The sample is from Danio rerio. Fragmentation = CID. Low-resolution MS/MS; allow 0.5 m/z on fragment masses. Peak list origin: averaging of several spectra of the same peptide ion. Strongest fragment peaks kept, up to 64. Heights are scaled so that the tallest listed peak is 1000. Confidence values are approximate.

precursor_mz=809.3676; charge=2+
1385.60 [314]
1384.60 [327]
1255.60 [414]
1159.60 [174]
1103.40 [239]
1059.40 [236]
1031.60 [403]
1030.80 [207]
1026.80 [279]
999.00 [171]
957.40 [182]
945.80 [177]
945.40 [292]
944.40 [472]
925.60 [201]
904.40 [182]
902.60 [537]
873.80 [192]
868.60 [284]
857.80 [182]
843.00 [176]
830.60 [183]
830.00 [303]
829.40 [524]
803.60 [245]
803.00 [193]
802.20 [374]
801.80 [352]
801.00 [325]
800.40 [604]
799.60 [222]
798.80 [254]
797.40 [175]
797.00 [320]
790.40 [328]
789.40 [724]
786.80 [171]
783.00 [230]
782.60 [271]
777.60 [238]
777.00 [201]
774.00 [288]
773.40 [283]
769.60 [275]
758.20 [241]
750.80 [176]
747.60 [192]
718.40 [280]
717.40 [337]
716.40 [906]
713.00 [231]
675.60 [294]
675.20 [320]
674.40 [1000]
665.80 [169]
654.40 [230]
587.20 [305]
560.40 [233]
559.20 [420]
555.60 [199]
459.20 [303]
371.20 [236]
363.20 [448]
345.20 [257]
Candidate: Q[Gln->pyro-Glu]AEFQELDDPVESK
Certainty: 99%
PTMs: cyclisation to pyroglutamate on Q1
Chemical formula: C70H104N16O28
Share of listed intensity explained: 48%
Bonds covered: 8 of 13
Ions assigned: {"674.40": "y6", "716.40": "b6", "789.40": "y7", "800.40": "p-H2O++", "902.60": "y8", "829.40": "b7", "944.40": "b8", "363.20": "y3", "559.20": "y5", "1255.60": "b11", "1031.60": "y9", "717.40": "b6 isotope", "790.40": "y7 isotope", "1384.60": "b12", "1385.60": "b12 isotope", "587.20": "b5", "459.20": "b4", "945.40": "b8 isotope", "345.20": "y3-H2O", "1059.40": "b9", "1159.60": "y10"}